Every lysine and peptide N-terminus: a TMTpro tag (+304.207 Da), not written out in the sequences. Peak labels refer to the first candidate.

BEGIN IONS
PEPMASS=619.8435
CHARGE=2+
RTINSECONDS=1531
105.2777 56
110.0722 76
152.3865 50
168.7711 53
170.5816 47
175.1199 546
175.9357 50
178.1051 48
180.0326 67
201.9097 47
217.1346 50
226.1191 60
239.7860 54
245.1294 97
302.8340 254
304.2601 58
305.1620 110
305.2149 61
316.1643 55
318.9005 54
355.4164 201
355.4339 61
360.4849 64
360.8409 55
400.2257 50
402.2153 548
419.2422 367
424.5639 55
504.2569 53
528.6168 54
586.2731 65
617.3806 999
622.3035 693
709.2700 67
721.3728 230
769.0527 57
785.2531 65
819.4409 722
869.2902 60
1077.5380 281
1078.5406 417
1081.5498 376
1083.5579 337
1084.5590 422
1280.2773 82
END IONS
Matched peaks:
  175.12 y1 +R
  419.24 y3 +PF
  617.38 y5 +VV
  819.44 y7 +SD
  622.30 b3 +DSD
  721.37 b4 +V
  305.16 y2-NH3
  402.22 y3-NH3
  217.13 PF-CO internal
  245.13 PF internal
  305.21 cleaved tag
Likeliest peptide: DSDVVPFR (0.90)
Mods: only the fixed ones | Molecular formula: C49[13C]7H88N12[15N]2O17 | Calculated mass: 1237.6627 Da | Precursor mass error: +7.8 ppm | Share of listed intensity explained: 53% | Backbone bonds with an ion: 5 of 7 | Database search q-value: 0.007 | Source protein: SH3 and multiple ankyrin repeat domains protein 3 (Shank3, Q4ACU6) | Protein positions: 340-347 | Order not shown by the fragments: S2-D3, P6-F7

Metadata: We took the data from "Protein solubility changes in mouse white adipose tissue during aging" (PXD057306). Organism of origin: Mus musculus. Sample conditions: run type: fraction series; material: white adipose tissue; fraction: basic pH reverse phase fraction 19. Cleavage enzyme: trypsin. Spectra were acquired by HCD fragmentation; the instrument was Q Exactive HF.